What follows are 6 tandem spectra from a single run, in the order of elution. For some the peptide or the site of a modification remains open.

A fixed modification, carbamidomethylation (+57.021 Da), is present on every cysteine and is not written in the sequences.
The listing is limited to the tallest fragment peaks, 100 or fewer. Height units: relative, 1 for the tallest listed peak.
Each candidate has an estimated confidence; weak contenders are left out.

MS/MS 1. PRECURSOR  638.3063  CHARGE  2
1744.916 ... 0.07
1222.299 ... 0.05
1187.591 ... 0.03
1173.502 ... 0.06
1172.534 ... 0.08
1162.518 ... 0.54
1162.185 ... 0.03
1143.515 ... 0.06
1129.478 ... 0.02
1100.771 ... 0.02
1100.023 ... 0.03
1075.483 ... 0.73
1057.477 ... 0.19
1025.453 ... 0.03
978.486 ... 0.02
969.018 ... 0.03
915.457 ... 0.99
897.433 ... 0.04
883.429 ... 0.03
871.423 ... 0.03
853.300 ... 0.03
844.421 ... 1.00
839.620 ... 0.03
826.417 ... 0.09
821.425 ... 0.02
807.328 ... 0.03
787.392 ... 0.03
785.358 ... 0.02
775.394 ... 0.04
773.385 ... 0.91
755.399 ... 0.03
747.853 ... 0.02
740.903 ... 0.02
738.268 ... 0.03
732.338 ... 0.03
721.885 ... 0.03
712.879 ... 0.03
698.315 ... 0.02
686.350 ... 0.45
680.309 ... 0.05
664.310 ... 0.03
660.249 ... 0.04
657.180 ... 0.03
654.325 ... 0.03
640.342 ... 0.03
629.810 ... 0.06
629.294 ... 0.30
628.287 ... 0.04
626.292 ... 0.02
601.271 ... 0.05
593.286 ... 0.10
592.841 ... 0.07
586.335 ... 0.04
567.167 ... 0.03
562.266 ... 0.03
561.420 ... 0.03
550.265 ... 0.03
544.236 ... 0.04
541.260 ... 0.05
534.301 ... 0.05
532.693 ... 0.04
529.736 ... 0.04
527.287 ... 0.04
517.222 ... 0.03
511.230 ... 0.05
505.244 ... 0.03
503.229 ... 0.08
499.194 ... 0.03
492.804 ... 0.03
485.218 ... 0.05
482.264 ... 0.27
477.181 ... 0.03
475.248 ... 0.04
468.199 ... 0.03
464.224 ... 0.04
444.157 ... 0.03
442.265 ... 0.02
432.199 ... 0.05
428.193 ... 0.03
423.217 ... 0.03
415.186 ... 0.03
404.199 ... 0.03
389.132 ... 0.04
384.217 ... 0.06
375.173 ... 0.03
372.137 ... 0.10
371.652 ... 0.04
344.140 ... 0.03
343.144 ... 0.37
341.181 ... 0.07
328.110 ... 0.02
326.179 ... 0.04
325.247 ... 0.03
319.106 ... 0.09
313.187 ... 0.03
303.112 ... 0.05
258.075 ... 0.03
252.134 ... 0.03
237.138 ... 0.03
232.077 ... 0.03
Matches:
#1 GM[Oxidation]NLASFFSASK: good, 90%
Error: +1.2 ppm
Taxon: Homo sapiens
Ions assigned:
m/z 844.421: y8
m/z 773.385: y7
m/z 686.350: y6
m/z 629.294: precursor-H2O++
m/z 319.106: b3
m/z 826.417: y8-H2O
m/z 503.229: b5
m/z 485.218: b5-H2O
m/z 432.199: b4
m/z 404.199: a4
m/z 375.173: int M[Oxidation]NL
m/z 1025.453: b10-NH3

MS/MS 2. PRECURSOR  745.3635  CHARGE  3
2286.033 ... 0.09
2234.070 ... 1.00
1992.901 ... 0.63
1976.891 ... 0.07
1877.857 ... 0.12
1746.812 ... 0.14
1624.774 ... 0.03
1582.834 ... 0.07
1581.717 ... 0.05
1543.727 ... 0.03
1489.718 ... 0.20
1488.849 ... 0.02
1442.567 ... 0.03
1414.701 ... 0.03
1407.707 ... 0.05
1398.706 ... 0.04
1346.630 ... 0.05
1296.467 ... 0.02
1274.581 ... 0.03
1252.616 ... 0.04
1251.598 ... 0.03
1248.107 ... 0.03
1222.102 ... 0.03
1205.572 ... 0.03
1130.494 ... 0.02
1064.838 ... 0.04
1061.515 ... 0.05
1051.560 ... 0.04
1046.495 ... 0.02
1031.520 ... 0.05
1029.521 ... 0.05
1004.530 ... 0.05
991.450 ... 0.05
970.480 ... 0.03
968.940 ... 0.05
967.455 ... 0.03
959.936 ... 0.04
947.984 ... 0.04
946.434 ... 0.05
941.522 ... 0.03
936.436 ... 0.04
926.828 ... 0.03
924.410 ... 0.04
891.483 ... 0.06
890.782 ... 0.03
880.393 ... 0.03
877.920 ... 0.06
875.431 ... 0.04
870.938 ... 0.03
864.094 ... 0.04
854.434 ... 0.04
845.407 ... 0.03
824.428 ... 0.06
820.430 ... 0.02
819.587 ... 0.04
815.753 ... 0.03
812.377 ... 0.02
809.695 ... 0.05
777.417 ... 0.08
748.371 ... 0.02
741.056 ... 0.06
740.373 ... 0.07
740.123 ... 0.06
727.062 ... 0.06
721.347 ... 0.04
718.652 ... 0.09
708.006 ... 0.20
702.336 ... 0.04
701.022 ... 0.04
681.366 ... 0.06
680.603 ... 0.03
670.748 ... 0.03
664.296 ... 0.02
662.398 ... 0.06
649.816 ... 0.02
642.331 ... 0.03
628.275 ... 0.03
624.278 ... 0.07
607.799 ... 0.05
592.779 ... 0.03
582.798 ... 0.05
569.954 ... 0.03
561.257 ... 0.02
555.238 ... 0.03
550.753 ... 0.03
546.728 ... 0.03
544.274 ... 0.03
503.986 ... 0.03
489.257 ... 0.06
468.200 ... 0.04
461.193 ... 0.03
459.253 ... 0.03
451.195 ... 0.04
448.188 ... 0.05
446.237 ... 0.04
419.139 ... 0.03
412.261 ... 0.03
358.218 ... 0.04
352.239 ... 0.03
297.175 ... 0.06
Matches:
#1 LKDMGFQYSCINDYRPVK: firm, 99%
Error: +1.2 ppm
Taxon: Homo sapiens
Ions assigned:
m/z 2234.070: precursor
m/z 1992.901: y16
m/z 1746.812: y14
m/z 1877.857: y15
m/z 777.417: y6
m/z 662.398: y5
m/z 891.483: y7
m/z 946.434: b15++
m/z 582.798: y9++
m/z 446.237: y7++
m/z 1414.701: y11
m/z 1251.598: y10
m/z 845.407: y13++

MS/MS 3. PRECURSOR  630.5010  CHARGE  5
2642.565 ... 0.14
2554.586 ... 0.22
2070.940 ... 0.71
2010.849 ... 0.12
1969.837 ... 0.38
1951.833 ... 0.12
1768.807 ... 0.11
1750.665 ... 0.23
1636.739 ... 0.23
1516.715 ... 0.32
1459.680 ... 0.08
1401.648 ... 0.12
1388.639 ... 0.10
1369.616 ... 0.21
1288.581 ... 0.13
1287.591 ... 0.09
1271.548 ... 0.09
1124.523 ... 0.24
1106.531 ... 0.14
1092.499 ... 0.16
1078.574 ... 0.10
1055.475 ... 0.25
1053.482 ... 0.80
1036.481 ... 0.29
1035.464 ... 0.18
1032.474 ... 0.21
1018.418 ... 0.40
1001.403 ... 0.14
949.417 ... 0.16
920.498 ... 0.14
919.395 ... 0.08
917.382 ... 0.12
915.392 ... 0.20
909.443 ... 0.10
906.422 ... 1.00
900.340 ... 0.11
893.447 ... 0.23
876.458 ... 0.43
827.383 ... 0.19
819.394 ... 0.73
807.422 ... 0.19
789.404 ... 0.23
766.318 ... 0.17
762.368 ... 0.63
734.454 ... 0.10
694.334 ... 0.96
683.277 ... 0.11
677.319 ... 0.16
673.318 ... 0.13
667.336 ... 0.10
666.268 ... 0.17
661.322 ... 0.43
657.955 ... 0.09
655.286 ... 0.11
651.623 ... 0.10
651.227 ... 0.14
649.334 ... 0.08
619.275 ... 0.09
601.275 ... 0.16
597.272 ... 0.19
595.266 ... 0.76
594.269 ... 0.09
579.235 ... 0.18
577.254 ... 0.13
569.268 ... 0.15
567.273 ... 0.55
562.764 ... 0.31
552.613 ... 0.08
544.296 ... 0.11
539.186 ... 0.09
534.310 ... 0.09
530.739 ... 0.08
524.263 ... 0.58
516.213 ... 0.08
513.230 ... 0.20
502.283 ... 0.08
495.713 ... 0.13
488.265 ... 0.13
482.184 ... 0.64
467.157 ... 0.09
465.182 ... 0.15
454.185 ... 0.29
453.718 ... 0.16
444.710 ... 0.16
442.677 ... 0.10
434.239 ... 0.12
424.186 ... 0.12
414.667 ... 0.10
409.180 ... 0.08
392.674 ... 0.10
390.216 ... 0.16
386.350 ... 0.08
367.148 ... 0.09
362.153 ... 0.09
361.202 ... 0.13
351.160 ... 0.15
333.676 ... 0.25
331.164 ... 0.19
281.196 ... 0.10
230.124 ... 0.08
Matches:
#1 CSPHLVLSALTSDNHGATYAFSGTHYWR: firm, 99%
Error: +2.1 ppm
Taxon: Homo sapiens
Ions assigned:
m/z 906.422: y7
m/z 694.334: b6
m/z 1053.482: y8
m/z 595.266: b5
m/z 819.394: y6
m/z 482.184: b4
m/z 762.368: y5
m/z 524.263: y3
m/z 567.273: a5
m/z 661.322: y4
m/z 1516.715: y13
m/z 562.764: y9++
m/z 454.185: a4
m/z 1124.523: y9
m/z 789.404: b7-H2O
m/z 1636.739: y14-NH3
m/z 807.422: b7
m/z 827.383: y14++
m/z 331.164: y4++
m/z 453.718: y7++
m/z 444.710: y7-H2O++
m/z 1092.499: y19++
m/z 1106.531: y9-H2O
m/z 577.254: b5-H2O
m/z 361.202: y2
m/z 1951.833: y17-H2O
m/z 1388.639: y11
m/z 1078.574: b10
m/z 1287.591: y10
m/z 1459.680: y12

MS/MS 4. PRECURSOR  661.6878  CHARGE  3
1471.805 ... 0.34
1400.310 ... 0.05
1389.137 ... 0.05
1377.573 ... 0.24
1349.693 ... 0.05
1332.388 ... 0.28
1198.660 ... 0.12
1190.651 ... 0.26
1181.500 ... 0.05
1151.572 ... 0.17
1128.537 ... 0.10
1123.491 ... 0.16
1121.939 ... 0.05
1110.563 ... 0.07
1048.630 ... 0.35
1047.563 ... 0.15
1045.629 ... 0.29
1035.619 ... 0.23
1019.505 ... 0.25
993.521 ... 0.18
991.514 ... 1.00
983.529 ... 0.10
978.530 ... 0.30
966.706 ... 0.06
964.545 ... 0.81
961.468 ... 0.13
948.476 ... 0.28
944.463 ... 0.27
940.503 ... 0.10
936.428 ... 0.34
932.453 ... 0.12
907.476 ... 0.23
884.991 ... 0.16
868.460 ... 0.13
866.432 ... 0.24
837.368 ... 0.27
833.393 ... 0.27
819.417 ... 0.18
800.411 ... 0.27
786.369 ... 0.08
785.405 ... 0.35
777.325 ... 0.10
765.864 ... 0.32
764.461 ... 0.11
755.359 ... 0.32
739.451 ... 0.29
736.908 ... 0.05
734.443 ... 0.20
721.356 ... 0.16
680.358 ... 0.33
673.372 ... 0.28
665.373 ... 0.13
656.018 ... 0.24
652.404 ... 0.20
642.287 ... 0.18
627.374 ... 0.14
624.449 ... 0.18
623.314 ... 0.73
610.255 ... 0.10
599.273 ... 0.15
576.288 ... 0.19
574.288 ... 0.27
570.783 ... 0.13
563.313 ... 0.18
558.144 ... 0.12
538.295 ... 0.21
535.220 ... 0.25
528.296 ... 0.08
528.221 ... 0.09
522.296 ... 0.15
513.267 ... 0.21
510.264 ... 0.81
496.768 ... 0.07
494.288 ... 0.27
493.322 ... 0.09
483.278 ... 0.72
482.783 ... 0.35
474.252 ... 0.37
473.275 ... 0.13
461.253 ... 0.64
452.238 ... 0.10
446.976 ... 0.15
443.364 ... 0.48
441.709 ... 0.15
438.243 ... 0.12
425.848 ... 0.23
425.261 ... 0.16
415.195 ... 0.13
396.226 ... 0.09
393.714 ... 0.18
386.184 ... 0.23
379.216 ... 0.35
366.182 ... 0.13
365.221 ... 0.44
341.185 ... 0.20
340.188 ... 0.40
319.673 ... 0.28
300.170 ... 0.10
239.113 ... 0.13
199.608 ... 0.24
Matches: unassigned

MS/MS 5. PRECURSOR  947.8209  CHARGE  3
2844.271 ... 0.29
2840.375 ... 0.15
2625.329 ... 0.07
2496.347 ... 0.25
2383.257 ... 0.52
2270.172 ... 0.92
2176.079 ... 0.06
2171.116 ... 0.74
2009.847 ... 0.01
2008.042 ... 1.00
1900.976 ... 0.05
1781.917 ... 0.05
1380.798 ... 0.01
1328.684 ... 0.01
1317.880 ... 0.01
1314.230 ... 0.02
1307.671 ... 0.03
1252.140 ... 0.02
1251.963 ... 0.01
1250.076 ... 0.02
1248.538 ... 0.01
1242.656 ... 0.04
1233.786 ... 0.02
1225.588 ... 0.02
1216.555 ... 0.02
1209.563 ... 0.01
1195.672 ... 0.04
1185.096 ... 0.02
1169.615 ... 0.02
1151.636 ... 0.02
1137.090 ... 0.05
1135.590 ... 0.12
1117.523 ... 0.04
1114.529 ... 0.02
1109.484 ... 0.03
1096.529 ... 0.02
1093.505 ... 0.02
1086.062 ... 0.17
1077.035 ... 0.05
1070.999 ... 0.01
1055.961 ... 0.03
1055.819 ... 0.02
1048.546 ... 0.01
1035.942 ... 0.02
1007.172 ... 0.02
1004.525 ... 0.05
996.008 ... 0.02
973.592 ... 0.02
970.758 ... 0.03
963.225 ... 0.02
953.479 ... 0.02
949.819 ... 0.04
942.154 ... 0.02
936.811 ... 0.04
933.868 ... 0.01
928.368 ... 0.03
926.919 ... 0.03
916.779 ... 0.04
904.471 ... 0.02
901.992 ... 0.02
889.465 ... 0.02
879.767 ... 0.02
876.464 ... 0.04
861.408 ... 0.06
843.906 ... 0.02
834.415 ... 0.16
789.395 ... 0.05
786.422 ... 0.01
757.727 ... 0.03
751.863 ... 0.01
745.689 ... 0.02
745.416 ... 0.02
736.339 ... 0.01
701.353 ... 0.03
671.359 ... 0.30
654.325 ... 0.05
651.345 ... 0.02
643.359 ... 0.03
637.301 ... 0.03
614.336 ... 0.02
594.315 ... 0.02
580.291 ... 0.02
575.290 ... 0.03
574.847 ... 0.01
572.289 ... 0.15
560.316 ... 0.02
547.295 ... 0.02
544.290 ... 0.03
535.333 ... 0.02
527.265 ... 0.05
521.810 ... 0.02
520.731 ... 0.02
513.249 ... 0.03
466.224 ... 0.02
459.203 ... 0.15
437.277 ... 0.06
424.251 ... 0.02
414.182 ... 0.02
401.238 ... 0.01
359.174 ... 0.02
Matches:
#1 GCQLLVYPGAFNLTTGPAHWELLQR: good, 90%
Error: -0.8 ppm
Taxon: Homo sapiens
Ions assigned:
m/z 2008.042: y18
m/z 2270.172: y20
m/z 2171.116: y19
m/z 2383.257: y21
m/z 671.359: b6
m/z 2496.347: y22
m/z 1086.062: y19++
m/z 834.415: b7
m/z 459.203: b4
m/z 572.289: b5
m/z 1135.590: y20++
m/z 1004.525: y18++
m/z 654.325: b6-NH3
m/z 643.359: a6
m/z 544.290: a5
m/z 996.008: y18-NH3++
m/z 942.154: precursor-NH3+++

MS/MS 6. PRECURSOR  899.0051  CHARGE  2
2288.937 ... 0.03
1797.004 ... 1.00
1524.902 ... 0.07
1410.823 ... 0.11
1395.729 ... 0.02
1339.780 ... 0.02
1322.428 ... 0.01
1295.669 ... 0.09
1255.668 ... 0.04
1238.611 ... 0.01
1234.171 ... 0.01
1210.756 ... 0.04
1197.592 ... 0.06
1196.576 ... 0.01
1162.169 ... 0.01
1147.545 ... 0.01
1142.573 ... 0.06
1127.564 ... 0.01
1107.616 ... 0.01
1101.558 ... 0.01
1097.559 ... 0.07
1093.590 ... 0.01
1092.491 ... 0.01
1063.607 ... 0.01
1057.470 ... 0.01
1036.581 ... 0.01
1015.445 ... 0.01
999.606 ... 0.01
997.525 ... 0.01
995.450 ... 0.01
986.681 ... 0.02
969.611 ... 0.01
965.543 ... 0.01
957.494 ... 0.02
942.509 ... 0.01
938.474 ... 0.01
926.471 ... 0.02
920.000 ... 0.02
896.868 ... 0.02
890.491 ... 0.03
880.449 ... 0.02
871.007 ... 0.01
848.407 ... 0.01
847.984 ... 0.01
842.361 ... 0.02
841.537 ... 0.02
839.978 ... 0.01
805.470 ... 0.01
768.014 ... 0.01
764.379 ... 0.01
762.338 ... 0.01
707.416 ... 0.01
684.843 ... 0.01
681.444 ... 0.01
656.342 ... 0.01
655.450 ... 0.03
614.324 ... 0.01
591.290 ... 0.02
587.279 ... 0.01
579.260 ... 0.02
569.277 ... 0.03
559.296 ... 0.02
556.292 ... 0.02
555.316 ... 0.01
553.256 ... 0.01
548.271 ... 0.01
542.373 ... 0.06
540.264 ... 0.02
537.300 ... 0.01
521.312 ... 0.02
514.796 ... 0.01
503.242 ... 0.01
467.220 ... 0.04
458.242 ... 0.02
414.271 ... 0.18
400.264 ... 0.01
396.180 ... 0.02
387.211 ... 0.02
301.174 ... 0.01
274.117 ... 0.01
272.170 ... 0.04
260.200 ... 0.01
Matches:
#1 SWLAELQQWLKPGLK: firm, 99%
Error: -1.6 ppm
Taxon: Homo sapiens
Ions assigned:
m/z 414.271: y4
m/z 1410.823: y12
m/z 1142.573: b9
m/z 542.373: y5
m/z 1210.756: y10
m/z 1255.668: b10
m/z 569.277: b5-H2O
m/z 890.491: precursor-NH3++
m/z 655.450: y6
m/z 387.211: b3
m/z 841.537: y7
m/z 556.292: int LQQW
m/z 1339.780: y11
m/z 458.242: b4
m/z 1238.611: b10-NH3
m/z 969.611: y8
m/z 587.279: b5
m/z 260.200: y2
m/z 274.117: b2
m/z 938.474: b8-H2O

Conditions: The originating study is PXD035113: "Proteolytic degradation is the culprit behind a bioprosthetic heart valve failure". The sample under study is from Homo sapiens. Enzyme used for proteolysis: trypsin. Data acquired on maXis.